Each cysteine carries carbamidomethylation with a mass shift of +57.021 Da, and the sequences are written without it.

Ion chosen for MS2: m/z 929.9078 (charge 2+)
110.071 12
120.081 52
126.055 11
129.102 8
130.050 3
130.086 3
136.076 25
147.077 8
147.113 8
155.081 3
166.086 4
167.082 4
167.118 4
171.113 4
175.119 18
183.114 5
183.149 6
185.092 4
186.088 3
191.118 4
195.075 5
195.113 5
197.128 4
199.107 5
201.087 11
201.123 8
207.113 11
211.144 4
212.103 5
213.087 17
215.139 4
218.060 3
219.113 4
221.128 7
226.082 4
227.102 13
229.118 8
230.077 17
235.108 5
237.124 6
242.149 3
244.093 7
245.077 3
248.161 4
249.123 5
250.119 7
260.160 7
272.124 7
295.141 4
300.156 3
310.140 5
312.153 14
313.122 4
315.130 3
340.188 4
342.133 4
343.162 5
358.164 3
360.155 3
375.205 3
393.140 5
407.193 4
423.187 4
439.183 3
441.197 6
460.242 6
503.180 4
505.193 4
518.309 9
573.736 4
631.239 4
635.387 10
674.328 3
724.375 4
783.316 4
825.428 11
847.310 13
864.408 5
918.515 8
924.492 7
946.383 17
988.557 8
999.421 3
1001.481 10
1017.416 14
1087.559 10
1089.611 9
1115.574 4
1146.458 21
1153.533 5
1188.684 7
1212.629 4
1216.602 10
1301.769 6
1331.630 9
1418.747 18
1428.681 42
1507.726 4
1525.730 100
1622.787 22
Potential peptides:
1. PEEM[Oxidation]QTDVAEVETFAF, 95%
PTMs: oxidation on M4 | Chemical formula: C81H119N17O31S | Monoisotopic mass: 1857.7979 Da | Precursor mass error: +1.7 ppm | Matched intensity: 19% | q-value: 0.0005 | Termini: one end was not made by the enzyme
Ions assigned: imm F 120.081, b10 1146.458, b8 946.383, b9 1017.416, b7 847.310, b2 227.102, y2 237.124, a2 199.107, b5 631.239, y1 166.086, b7-64 783.316, b4 503.180, y2-18 219.113, b4-64 439.183

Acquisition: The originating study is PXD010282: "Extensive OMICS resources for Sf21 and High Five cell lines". Species listed for the study: Spodoptera frugiperda and Trichoplusia ni. The sample: strain: Sf21; material: cells; extract: tryptic peptides, high pH reversed-phase prefractionated; method: MaxQuant Andromeda peak list, HCD FTMS. Proteins were digested with trypsin. Fragments with a clear isotope pattern were recalculated as singly charged ions.